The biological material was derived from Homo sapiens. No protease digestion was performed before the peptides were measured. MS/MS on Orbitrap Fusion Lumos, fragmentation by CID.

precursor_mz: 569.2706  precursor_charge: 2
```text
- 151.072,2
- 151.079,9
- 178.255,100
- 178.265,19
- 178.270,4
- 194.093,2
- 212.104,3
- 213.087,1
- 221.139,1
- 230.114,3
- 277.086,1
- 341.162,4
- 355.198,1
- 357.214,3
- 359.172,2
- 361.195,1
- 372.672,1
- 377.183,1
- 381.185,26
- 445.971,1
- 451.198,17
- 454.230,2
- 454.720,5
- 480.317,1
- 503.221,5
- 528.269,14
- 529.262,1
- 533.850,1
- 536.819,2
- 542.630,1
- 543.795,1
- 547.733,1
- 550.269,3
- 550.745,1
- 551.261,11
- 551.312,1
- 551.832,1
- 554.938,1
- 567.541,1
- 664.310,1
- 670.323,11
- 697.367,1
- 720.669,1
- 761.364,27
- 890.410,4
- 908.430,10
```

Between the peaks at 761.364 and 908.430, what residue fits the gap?
The gap amounts to 147.066; the matching residue is phenylalanine (F) at residue mass 147.068.

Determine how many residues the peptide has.
Its length is 9 residues.

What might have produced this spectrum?
* QTFPNVREM[+15.9949]: 99%

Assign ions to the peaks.
y3 (451.198) | y4 (550.269) | y5 (664.310) | y6 (761.364) | y6++ (381.185) | y7 (908.430) | y7++ (454.720) | b2 (230.114) | b3 (377.183) | y2-H2O (277.086) | y6-CH4SO (697.367) | y6-NH3++ (372.672) | b2-H2O (212.104) | b2-NH3 (213.087) | b3-H2O (359.172) | b6-NH3 (670.323)